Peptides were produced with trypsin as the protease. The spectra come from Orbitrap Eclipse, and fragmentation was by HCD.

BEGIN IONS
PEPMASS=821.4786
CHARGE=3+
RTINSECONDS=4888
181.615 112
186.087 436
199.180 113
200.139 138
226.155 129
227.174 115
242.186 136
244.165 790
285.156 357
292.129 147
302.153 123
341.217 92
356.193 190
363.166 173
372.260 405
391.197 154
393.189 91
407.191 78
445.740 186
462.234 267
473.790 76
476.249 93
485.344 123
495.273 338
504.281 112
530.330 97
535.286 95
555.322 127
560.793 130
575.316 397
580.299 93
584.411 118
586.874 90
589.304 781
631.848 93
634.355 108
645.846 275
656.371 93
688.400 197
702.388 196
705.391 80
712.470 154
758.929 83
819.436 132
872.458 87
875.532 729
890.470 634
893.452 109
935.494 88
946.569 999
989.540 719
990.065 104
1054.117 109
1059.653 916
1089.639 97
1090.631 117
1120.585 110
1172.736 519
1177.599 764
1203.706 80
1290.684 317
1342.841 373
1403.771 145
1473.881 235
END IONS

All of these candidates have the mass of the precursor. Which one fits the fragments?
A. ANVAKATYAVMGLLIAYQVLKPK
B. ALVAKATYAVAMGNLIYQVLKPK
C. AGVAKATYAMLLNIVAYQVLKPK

(A)
The number of matched b and y ions is 36 for A, 7 for B and 10 for C.

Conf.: firm
Interpreted peaks: y8 at 946.569, y9 at 1059.653, y2 at 244.165, b12^2 at 589.304, b12 at 1177.599, y7 at 875.532, b10 at 989.540, b9 at 890.470, y10 at 1172.736, b2 at 186.087, y3 at 372.260, y12 at 1342.841, b3 at 285.156, b10^2 at 495.273, b13 at 1290.684, b13^2 at 645.846, AYQV internal at 462.234, y13 at 1473.881, b14^2 at 702.388, b4 at 356.193, b9^2 at 445.740, AYQ internal at 363.166, YQV internal at 391.197, y6 at 712.470, YQ internal at 292.129, b14 at 1403.771, AK internal at 200.139, LK internal at 242.186, b8 at 819.436, b11^2 at 560.793, y2-H2O at 226.155, b6 at 555.322, AVM internal at 302.153, y4 at 485.344, y5 at 584.411, LL internal at 227.174, LL-CO internal at 199.180, YQVL internal at 504.281, b11 at 1120.585, y19^2 at 1054.117, y18^2 at 990.065, y20^2 at 1089.639, y9^2 at 530.330, IAYQ internal at 476.249, b12-H2O^2 at 580.299, b7 at 656.371, QVL internal at 341.217, y10^2 at 586.874, b9-H2O at 872.458, b15^2 at 758.929, ATYA internal at 407.191, y8^2 at 473.790